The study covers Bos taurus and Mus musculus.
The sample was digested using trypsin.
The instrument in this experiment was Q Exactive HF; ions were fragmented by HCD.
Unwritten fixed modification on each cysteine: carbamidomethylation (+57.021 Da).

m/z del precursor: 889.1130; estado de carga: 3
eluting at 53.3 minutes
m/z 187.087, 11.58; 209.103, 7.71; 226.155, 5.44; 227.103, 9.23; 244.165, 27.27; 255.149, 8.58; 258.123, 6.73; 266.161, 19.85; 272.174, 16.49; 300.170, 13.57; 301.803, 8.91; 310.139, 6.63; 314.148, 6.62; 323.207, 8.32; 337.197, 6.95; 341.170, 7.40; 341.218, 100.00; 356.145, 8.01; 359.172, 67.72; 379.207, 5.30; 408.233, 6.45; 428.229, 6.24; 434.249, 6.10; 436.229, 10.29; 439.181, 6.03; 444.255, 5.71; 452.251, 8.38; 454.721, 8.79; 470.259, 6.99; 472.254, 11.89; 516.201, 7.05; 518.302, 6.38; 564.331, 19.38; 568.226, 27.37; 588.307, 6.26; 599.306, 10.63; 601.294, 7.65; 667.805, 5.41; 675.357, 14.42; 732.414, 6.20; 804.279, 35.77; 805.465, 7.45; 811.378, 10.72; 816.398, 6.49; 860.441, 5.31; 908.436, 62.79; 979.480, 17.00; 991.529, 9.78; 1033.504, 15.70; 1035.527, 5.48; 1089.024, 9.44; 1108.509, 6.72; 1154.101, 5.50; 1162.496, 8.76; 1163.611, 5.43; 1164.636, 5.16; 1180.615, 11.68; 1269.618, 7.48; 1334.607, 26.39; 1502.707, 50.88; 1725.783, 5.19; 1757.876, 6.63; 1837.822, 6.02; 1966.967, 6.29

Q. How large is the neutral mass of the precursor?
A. The calculation (m/z − 1.00728) × 3 returns 2664.317 Da.

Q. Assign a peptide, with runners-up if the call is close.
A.
* TAWLQGGLAHKPAPEEAPPDEEPPK: 99%

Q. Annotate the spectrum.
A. 244.165 = y2, 341.218 = y3, 470.259 = y4, 599.306 = y5, 811.378 = y7, 908.436 = y8, 454.721 = y8^2, 979.480 = y9, 1108.509 = y10, 1334.607 = y12, 667.805 = y12^2, 1502.707 = y14, 1033.504 = y20^2, 1154.101 = y22^2, 359.172 = b3, 472.254 = b4, 1035.527 = b10, 1163.611 = b11, 1757.876 = b17, 226.155 = y2-H2O, 323.207 = y3-H2O, 452.251 = y4-H2O, 1089.024 = y21-NH3^2, 209.103 = internal-AH, 227.103 = internal-PE, 258.123 = internal-AW, 266.161 = internal-HK, 272.174 = internal-WL-CO, 300.170 = internal-WL, 310.139 = internal-PPD, 337.197 = internal-AHK, 356.145 = internal-PEE, 379.207 = internal-GLAH, 428.229 = internal-WLQ, 434.249 = internal-AHKP, 439.181 = internal-PPDE, 568.226 = internal-PPDEE

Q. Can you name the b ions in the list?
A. b3, b4, b10, b11 and b17.

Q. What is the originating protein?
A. Rod outer segment membrane protein 1 (Rom1, P32958, Mus musculus), residues 321 to 345.